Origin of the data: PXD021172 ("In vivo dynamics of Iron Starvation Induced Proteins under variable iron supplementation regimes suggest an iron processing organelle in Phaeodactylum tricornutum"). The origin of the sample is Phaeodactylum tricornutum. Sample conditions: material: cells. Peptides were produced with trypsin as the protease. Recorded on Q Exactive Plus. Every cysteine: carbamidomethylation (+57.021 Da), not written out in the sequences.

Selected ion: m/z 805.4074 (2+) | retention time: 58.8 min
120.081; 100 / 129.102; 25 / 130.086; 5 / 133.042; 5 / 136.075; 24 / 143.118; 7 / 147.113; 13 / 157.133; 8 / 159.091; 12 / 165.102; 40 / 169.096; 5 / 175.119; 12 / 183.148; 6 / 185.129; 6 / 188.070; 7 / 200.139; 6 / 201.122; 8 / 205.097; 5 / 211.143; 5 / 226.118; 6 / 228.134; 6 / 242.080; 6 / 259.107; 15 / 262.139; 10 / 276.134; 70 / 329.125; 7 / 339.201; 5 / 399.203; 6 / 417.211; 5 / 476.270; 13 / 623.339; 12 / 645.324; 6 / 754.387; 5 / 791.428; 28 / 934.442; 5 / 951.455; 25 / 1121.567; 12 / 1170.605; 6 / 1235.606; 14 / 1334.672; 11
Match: FQVNGICPAFTIDK
Reliability: 99%
Could also be: n/a
PTMs: only the fixed ones | Molecular formula: C73H112N18O21S | Calculated mass: 1608.7970 Da | Backbone bonds with an ion: 8 of 13 | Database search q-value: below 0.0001 | Protein's organism: Phaeodactylum tricornutum | Precursor neutral mass: 1608.800 Da
Ion assignments:
| m/z | ion |
|---|---|
| 120.081 | imm(F) |
| 129.102 | y1-H2O |
| 130.086 | y1-NH3 |
| 133.042 | imm(C(cam)) |
| 147.113 | y1 |
| 169.096 | internal PA |
| 200.139 | internal QV-CO |
| 228.134 | internal QV |
| 259.107 | b2-NH3 |
| 262.139 | y2 |
| 276.134 | b2 |
| 329.125 | internal CPA |
| 417.211 | internal PAFT |
| 476.270 | y4 |
| 623.339 | y5 |
| 645.324 | internal PAFTID |
| 791.428 | y7 |
| 951.455 | y8 |
| 1121.567 | y10 |
| 1334.672 | y12 |